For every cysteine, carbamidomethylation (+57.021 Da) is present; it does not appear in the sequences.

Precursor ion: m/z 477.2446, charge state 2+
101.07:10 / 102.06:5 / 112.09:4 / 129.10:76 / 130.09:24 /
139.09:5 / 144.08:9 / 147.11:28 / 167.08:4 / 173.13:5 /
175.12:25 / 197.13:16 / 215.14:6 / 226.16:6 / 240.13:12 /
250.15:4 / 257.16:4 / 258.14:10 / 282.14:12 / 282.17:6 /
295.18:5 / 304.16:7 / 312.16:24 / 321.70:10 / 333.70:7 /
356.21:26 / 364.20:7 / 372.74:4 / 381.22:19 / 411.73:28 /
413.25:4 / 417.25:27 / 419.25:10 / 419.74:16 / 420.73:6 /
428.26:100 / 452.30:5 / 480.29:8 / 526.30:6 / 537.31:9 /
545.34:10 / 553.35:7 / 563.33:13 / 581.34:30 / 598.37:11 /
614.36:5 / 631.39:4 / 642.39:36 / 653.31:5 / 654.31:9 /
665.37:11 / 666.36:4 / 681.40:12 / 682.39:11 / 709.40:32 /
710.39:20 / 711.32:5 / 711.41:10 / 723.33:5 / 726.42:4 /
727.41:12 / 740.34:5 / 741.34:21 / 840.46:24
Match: unidentified
Neutral mass: 952.475 Da

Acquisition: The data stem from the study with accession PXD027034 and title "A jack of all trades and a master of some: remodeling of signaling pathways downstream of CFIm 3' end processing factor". The material is from Homo sapiens. These spectra were measured on Q Exactive HF.